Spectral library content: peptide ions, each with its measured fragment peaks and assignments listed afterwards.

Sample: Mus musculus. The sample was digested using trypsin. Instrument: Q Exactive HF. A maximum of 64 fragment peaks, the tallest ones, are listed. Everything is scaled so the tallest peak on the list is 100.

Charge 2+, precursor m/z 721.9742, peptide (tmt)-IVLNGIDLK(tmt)
101.0715 Th / 2
110.0718 Th / 11
120.0813 Th / 21
136.0762 Th / 6
158.0928 Th / 2
159.0920 Th / 2
167.0819 Th / 2
173.1288 Th / 2
173.1500 Th / 5
175.1192 Th / 8
175.1566 Th / 2
176.1600 Th / 5
185.0927 Th / 3
186.1532 Th / 6
188.1599 Th / 8
201.1239 Th / 2
229.1670 Th / 4
230.1706 Th / 100 whole tag
248.1812 Th / 3
267.1090 Th / 2
272.1931 Th / 3
273.2123 Th / 3
285.1565 Th / 2 internal LNG
301.2079 Th / 3
301.2440 Th / 3
315.2599 Th / 17 a1
317.2028 Th / 3
329.2389 Th / 3
343.2546 Th / 26 b1
376.2763 Th / 24 y1
377.2391 Th / 3
389.2507 Th / 2
414.3285 Th / 4 a2
442.3235 Th / 19 b2
459.3128 Th / 4
477.2337 Th / 3
489.3608 Th / 21 y2
543.2960 Th / 3
555.4076 Th / 8 b3
604.3893 Th / 7 y3
612.3033 Th / 2
616.3545 Th / 2
617.3679 Th / 4
626.3351 Th / 2
640.2971 Th / 5
644.3463 Th / 5
669.4523 Th / 5 b4
713.4443 Th / 3
726.4730 Th / 5 b5
753.3810 Th / 3
757.4268 Th / 4
774.4956 Th / 4 y5
811.5602 Th / 2 a6
839.5567 Th / 2 b6
871.5130 Th / 2 y6-NH3
888.5374 Th / 5 y6
937.5605 Th / 2 b7-NH3
954.5856 Th / 7 b7
1001.6210 Th / 3 y7
1100.6897 Th / 3 y8
1155.5601 Th / 4
1284.7917 Th / 2
1285.8131 Th / 4
1287.8147 Th / 3
Certainty: high, 99%

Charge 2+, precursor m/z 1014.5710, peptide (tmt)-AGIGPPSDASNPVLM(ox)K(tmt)
155.0817 Th / 5 internal GP
169.1338 Th / 6 internal PV-CO
173.1500 Th / 6
175.1568 Th / 3
176.1600 Th / 6
186.1531 Th / 5
188.1600 Th / 7
197.1288 Th / 5 internal PV
229.1676 Th / 4
230.1705 Th / 100 whole tag
273.2129 Th / 21 a1
287.1917 Th / 4
301.2075 Th / 23 b1
301.2440 Th / 6
330.2339 Th / 6 a2
357.2256 Th / 3
358.2292 Th / 65 b2
376.2762 Th / 47 y1
388.2394 Th / 9
397.1720 Th / 11 internal PPSD
416.2353 Th / 22
443.3187 Th / 52 a3
454.1928 Th / 4
459.3136 Th / 31 y2-CH4SO
468.2089 Th / 4 internal PPSDA
471.3136 Th / 52 b3
475.3451 Th / 6
487.3077 Th / 6
515.3030 Th / 11
523.3138 Th / 5 y2
528.3353 Th / 52 b4
555.2418 Th / 4 internal PPSDAS
572.3984 Th / 29 y3-CH4SO
604.3887 Th / 9
625.3884 Th / 9 b5
636.3962 Th / 5 y3
643.3619 Th / 12
669.2870 Th / 9
718.9033 Th / 7
726.3065 Th / 4
726.4002 Th / 4
744.4115 Th / 8
768.5196 Th / 46 y5-CH4SO
809.4766 Th / 4 b7
820.4681 Th / 5
832.5176 Th / 7 y5
843.4786 Th / 4
882.5654 Th / 8 y6-CH4SO
924.5010 Th / 33 b8
969.5936 Th / 6 y7-CH4SO
982.5663 Th / 20 prec-CH4SO^2+
995.5400 Th / 7 b9
1040.6338 Th / 10 y8-CH4SO
1054.5798 Th / 4 a10
1082.5663 Th / 8 b10
1168.6165 Th / 5 a11
1178.5914 Th / 5
1196.6140 Th / 23 b11
1339.7488 Th / 6 y11-CH4SO
1364.7377 Th / 5 a13
1392.7389 Th / 7 b13
1436.7963 Th / 6 y12-CH4SO
1493.8250 Th / 7 y13-CH4SO
1494.8071 Th / 4
Certainty: high, 99%

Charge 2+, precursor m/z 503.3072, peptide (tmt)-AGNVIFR
110.0719 Th / 14
112.0875 Th / 7 immonium R-NH3
115.0872 Th / 6
116.0710 Th / 8
120.0812 Th / 26 immonium F
134.0766 Th / 2
158.0927 Th / 12 y1-NH3
159.0918 Th / 2
172.0723 Th / 6
173.1500 Th / 5
175.1192 Th / 39 y1
176.1599 Th / 5
186.1248 Th / 2
186.1536 Th / 7
188.1600 Th / 5
190.0979 Th / 9
214.5859 Th / 2
214.5983 Th / 3
229.1674 Th / 2
230.1705 Th / 100 whole tag
233.1655 Th / 2
243.1090 Th / 2
243.1458 Th / 2
247.1974 Th / 5
248.1815 Th / 2
260.2042 Th / 2
271.1403 Th / 8 internal GNV
273.2127 Th / 15 a1
287.1924 Th / 5
289.2077 Th / 5
299.0623 Th / 2
301.2074 Th / 8 b1
301.2435 Th / 8
302.5854 Th / 3
305.1615 Th / 7 y2-NH3
305.7274 Th / 2
315.2603 Th / 6
317.2019 Th / 8
322.1889 Th / 2 y2
329.2393 Th / 2
342.1793 Th / 2
343.2536 Th / 4
358.2295 Th / 7 b2
376.2755 Th / 14
396.1909 Th / 2
402.2913 Th / 5
418.2466 Th / 2 y3-NH3
430.2868 Th / 4
433.2986 Th / 3
435.2729 Th / 2 y3
444.2776 Th / 8 a3
459.3148 Th / 2
472.2723 Th / 62 b3
515.3776 Th / 4
543.3453 Th / 28 a4
571.3415 Th / 35 b4
684.4262 Th / 6 b5
705.4042 Th / 5 y6
776.4437 Th / 4
830.4506 Th / 2
847.4828 Th / 9
847.5616 Th / 2
848.4788 Th / 13
850.4918 Th / 12
Certainty: high, 99%

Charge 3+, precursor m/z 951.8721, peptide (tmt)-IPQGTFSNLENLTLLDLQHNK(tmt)
110.0719 Th / 20 immonium H
115.0871 Th / 4
120.0813 Th / 33 immonium F
173.1502 Th / 4
187.1447 Th / 5 internal LT-CO
200.1399 Th / 7 internal NL-CO
201.1238 Th / 4
202.0828 Th / 7 internal SN
215.1397 Th / 9 internal LT
226.1192 Th / 10 internal PQ
228.1347 Th / 7 internal NL
230.1707 Th / 100 whole tag
243.1340 Th / 4 internal LE
244.0932 Th / 4 internal EN
249.0991 Th / 4
252.1095 Th / 5 internal HN
283.1403 Th / 5 internal PQG
311.1716 Th / 8
314.1928 Th / 10 y3^2+
315.2599 Th / 36 a1
340.7183 Th / 4
342.2025 Th / 5 internal LLD
343.2548 Th / 63 b1
349.1513 Th / 5 internal FSN
354.7160 Th / 8
357.1776 Th / 7 internal NLE
363.7210 Th / 5
366.1776 Th / 5
369.7087 Th / 4 y4-NH3^2+
376.2766 Th / 28 y1
384.1884 Th / 6 internal PQGT
414.2538 Th / 4
428.2507 Th / 9
462.7617 Th / 4
471.7675 Th / 4
472.2646 Th / 4
473.2931 Th / 6 y2-NH3
480.7734 Th / 4
490.3198 Th / 56 y2
568.3666 Th / 14 b3
594.3365 Th / 25
625.3895 Th / 10 b4
627.3795 Th / 48 y3
708.4267 Th / 11 b5-H2O
726.4363 Th / 32 b5
732.3303 Th / 7
737.4288 Th / 5 y4-H2O
738.4118 Th / 13 y4-NH3
755.4390 Th / 12 y4
772.4232 Th / 4
845.4135 Th / 4
845.5088 Th / 4 a6
868.5242 Th / 19 y5
873.5063 Th / 16 b6
942.5294 Th / 5 b7-H2O
960.5386 Th / 10 b7
983.5497 Th / 17 y6
1074.5800 Th / 30 b8
1096.6323 Th / 12 y7
1187.6660 Th / 7 b9
1209.7181 Th / 7 y8
1310.7686 Th / 7 y9
1316.7075 Th / 7 b10
1430.7543 Th / 4 b11
Certainty: high, 99%

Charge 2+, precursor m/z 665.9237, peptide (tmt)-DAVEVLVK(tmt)
101.0715 Th / 4
102.0556 Th / 7 immonium E
110.0719 Th / 60
120.0812 Th / 7
136.0761 Th / 6
143.1181 Th / 3
157.1340 Th / 5
171.1130 Th / 4
173.1500 Th / 5
175.1194 Th / 7
176.1601 Th / 8
186.1530 Th / 4
188.1599 Th / 8
199.0714 Th / 5
201.1237 Th / 7
210.0878 Th / 59
220.0723 Th / 7
229.1183 Th / 4
229.1664 Th / 4
230.1706 Th / 100 whole tag
238.0826 Th / 85
248.1809 Th / 4
263.0700 Th / 6
273.2127 Th / 10
313.2438 Th / 3
315.2597 Th / 5
343.2547 Th / 9
345.1976 Th / 31 b1
351.1671 Th / 11
376.2763 Th / 65 y1
388.2398 Th / 12 a2
390.1773 Th / 4
408.1884 Th / 19
414.2918 Th / 13
416.2348 Th / 29 b2
473.3293 Th / 47
475.3449 Th / 20 y2
487.3082 Th / 12 a3
505.3188 Th / 6
515.3041 Th / 21 b3
529.3185 Th / 5
542.3511 Th / 10
574.3780 Th / 4
588.4293 Th / 18 y3
616.3511 Th / 8 a4
619.3631 Th / 6
644.3465 Th / 57 b4
671.3934 Th / 14
687.4979 Th / 12 y4
715.4249 Th / 6 a5
730.4391 Th / 4
740.4160 Th / 8
743.4155 Th / 37 b5
748.4082 Th / 6
758.4260 Th / 14
808.4792 Th / 4
809.4796 Th / 5
816.5415 Th / 8 y5
856.5006 Th / 21 b6
927.4673 Th / 3
955.5665 Th / 7 b7
986.6520 Th / 5 y7
1172.7201 Th / 4
1173.7133 Th / 8
Certainty: high, 99%